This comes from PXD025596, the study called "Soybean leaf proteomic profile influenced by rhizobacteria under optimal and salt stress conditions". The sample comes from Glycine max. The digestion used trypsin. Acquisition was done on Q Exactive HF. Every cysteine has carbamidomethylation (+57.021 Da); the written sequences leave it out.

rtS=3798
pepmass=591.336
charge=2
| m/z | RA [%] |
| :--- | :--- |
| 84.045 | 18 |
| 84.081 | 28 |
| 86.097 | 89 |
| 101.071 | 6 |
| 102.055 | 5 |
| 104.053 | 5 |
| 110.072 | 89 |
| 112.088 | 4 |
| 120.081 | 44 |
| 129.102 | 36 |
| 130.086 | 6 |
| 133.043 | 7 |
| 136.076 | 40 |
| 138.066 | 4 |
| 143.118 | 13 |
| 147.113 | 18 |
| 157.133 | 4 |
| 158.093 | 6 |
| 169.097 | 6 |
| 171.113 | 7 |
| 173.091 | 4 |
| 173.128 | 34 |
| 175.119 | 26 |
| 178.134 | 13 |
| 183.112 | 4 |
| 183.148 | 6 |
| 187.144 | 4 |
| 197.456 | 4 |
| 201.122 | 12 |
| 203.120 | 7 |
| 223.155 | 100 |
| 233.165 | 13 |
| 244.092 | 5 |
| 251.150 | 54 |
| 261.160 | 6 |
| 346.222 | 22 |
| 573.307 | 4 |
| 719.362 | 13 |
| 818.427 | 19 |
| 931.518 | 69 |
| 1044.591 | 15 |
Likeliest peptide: HILVETGSIGR
Chance of being right: 99%
Modifications: none; Calculated monoisotopic mass: 1180.6564 Da; Cleavages seen: 5 of 10; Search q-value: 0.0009; Species: Glycine max; Neutral mass: 1180.657 Da
Peak annotations: 175.119 y1, 719.362 y7, 818.427 y8, 931.518 y9, 1044.591 y10, 251.150 b2, 158.093 y1-NH3, 573.307 y6-NH3, 346.222 b3-H2O, 223.155 a2, 143.118 int(IG-CO), 171.113 int(IG), 173.128 int(SI-CO), 183.112 int(SI-H2O), 201.122 int(SI), 84.045 immonium E-H2O, 86.097 immonium L/I, 102.055 immonium E, 110.072 immonium H, 112.088 immonium R-NH3